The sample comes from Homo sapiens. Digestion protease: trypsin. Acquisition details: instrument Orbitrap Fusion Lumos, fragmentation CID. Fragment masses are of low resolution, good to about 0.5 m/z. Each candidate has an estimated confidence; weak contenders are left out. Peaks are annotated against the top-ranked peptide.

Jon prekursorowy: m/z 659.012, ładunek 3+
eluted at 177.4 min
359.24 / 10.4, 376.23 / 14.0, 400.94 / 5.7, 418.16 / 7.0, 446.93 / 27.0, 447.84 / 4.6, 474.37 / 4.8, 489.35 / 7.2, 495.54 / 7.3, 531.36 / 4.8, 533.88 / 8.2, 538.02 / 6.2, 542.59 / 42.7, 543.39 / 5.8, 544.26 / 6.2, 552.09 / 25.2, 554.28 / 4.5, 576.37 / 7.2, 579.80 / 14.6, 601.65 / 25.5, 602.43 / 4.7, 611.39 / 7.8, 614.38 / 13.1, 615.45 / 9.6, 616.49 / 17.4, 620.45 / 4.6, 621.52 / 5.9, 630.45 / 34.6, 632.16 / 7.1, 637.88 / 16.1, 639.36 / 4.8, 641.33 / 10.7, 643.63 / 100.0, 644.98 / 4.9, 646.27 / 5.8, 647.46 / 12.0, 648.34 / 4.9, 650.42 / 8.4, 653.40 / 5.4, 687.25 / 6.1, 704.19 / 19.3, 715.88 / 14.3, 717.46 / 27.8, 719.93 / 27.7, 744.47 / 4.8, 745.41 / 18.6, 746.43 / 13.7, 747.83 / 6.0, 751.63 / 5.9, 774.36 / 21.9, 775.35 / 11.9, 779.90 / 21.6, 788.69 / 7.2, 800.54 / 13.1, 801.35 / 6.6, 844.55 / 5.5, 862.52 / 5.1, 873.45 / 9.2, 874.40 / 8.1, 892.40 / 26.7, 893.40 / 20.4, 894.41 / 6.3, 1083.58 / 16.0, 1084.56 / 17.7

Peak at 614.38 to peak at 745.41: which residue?
gap=131.03; residue=methionine (M); residue mass=131.04

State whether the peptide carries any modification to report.
Modified: yes (a TMT 6/10/11-plex tag on the N-terminus and oxidation on M6).

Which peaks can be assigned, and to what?
418.16 = y3+; 531.36 = y4+; 774.36 = y6+; 873.45 = y7+; 1083.58 = y9+; 542.59 = y9++; 614.38 = b4+; 745.41 = b5+; 892.40 = b6+; 552.09 = b8++; 601.65 = b9++; 779.90 = b12++; 641.33 = y5-H2O+; 1084.56 = b8-H2O+; 717.46 = a5+; 775.35 = y6+ iso1

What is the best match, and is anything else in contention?
(tmt)-AEALMM(ox)PLVDQLENR
Estimated confidence: 95%